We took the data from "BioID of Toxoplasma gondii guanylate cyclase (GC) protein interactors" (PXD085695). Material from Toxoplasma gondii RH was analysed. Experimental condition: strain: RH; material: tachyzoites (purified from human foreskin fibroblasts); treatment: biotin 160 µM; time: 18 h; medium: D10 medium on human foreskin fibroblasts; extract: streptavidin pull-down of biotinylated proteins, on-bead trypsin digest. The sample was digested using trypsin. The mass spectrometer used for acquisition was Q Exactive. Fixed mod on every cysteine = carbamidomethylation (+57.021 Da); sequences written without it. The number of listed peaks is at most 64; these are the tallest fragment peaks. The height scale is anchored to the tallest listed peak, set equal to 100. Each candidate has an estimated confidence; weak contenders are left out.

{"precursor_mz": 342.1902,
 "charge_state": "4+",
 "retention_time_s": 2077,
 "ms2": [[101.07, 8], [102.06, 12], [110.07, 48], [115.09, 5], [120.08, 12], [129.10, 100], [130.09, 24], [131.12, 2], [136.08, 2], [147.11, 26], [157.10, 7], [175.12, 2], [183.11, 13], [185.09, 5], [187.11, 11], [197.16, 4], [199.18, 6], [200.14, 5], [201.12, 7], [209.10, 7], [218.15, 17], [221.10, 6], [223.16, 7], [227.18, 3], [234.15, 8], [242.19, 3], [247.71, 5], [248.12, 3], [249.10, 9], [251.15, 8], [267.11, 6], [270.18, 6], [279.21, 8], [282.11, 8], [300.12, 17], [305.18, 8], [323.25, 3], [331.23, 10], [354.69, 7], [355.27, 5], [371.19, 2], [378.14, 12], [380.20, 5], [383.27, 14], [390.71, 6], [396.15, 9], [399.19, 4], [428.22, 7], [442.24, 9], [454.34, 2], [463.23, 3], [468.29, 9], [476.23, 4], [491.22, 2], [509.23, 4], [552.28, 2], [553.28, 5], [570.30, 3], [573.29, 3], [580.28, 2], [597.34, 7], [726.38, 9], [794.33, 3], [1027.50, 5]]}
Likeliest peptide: IKPSDVEEHIAK 99%
Modifications: none; Theoretical neutral mass: 1364.7300 Da; Error: +1.3 ppm; Share of listed intensity explained: 61%; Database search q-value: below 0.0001; Protein match: 40S ribosomal protein S13, putative (BN1205_017665, A0A125YSG6); Precursor neutral mass: 1364.732 Da; Residues the ladder does not order: I1-K2, S4-V6
Fragment assignments: y1-H2O = 129.10, H immonium = 110.07, y1 = 147.11, y1-NH3 = 130.09, y2 = 218.15, PSD internal = 300.12, E immonium = 102.06, EEH-H2O internal = 378.14, y3 = 331.23, y6 = 726.38, EEH internal = 396.15, y4 = 468.29, PSD-H2O internal = 282.11, KPSD internal = 428.22, y2-NH3 = 201.12, y6-H2O(2+) = 354.69, y5 = 597.34, EHI internal = 380.20, y2-H2O = 200.14, y9 = 1027.50, PSDV internal = 399.19, EEHI internal = 509.23, b2 = 242.19